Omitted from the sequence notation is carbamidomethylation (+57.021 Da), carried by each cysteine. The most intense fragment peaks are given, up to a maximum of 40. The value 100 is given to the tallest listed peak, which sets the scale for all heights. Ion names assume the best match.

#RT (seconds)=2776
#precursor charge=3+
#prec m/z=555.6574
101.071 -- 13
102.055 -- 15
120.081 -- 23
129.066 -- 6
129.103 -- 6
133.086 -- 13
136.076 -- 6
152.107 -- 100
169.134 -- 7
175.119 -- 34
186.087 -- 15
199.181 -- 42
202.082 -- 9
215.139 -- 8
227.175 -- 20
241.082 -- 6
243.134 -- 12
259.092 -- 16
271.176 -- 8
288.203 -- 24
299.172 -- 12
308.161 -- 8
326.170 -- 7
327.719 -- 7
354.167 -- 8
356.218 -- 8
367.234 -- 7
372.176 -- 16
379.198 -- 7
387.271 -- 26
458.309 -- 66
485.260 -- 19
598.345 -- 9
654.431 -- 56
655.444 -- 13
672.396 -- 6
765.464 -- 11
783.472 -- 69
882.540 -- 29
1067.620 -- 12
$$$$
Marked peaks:
y1 +R 175.119
y2 +L 288.203
y3 +V 387.271
y4 +A 458.309
y5 +K(+68.03) 654.431
y5(2+) 327.719
y6 +E 783.472
y7 +V 882.540
y9 +GQ 1067.620
b2 +LL 227.175
b3 +E 356.218
b4 +E 485.260
b5 +L 598.345
y2-NH3 271.176
y6-H2O 765.464
a2 199.181
int. GQ 186.087
int. LE-CO 215.139
int. EE-H2O 241.082
int. LE 243.134
int. EE 259.092
int. LGQ 299.172
int. EK(+68.03)-H2O 308.161
int. EK(+68.03) 326.170
int. LEE-H2O 354.167
int. K(+68.03)AV 367.234
int. LEE 372.176
Imm-Q 101.071
Imm-E 102.055
Top hit: LLEELGQVEK(+68.03)AVLR
Confidence: 0.99
Elemental formula: C75H129N19O23
Theoretical neutral mass: 1663.9509 Da
Error: -0.3 ppm
Bonds covered: 11 of 13
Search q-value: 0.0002
Species: Escherichia coli
Precursor neutral mass: 1663.950 Da
Order taken from the database: G6-Q7

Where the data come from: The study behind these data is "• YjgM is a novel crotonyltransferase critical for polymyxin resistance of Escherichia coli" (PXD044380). This sample is of Escherichia coli origin. The sample: material: whole-cell protein; genotype: wild type; extract: crotonyl-lysine peptide enrichment. For digestion, trypsin was used. Setup: Q Exactive, HCD.